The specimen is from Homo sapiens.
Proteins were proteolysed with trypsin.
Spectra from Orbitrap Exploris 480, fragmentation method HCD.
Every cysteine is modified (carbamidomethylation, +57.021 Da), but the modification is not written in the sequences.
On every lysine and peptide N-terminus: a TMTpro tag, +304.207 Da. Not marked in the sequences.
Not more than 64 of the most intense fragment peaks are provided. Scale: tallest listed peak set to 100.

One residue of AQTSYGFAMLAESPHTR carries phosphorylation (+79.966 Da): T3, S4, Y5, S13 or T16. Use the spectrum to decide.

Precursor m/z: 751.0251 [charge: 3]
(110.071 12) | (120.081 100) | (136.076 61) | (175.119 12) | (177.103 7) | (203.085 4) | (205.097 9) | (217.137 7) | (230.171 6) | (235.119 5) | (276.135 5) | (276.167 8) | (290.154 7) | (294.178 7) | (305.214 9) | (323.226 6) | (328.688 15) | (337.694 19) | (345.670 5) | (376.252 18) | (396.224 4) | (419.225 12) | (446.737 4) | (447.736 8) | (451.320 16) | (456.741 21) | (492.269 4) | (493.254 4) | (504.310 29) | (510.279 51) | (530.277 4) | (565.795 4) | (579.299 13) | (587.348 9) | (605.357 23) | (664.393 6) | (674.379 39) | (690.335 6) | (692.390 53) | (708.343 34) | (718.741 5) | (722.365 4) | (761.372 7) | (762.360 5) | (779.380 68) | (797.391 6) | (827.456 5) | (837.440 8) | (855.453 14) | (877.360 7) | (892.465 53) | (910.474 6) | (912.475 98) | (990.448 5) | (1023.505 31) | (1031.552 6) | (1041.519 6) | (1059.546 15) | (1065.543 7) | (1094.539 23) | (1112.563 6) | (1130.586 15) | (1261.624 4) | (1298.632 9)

Assigned site S13: AQTSYGFAMLAES[+79.9663]PHTR. The site that agrees with y2 at 276.167 and y4 at 510.279 is S13 and not T16. Supporting ion data: b6 at 912.475, b7 at 1059.546 and b8 at 1130.586. Fit: S13, not Y5. b4 at 692.390, b6 at 912.475 and b7 at 1059.546: consistent with S13, not with S4.

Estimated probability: 99%
Matched peaks: {"120.081": "imm. F", "912.475": "b6", "779.380": "y7-H3PO4", "136.076": "imm. Y", "892.465": "y8-H3PO4", "692.390": "b4", "510.279": "y4", "674.379": "b4-H2O", "708.343": "y6-H3PO4", "1023.505": "y9-H3PO4", "504.310": "b2", "605.357": "b3", "1094.539": "y10-H3PO4", "376.252": "b1", "1059.546": "b7", "1130.586": "b8", "855.453": "b5", "579.299": "y5-H3PO4", "110.071": "imm. H", "175.119": "y1", "205.097": "internal GF", "1298.632": "y12-H3PO4", "587.348": "b3-H2O", "305.214": "intact tag", "837.440": "b5-H2O", "276.167": "y2", "877.360": "y7", "177.103": "internal GF-CO", "290.154": "y5-H3PO4^2", "664.393": "a4", "1031.552": "a7", "1112.563": "b8-H2O", "990.448": "y8", "235.119": "internal PH", "276.135": "internal GFA", "827.456": "a5", "1261.624": "b9", "492.269": "y4-H2O", "493.254": "y4-NH3", "203.085": "internal AM", "446.737": "y8-H3PO4^2"}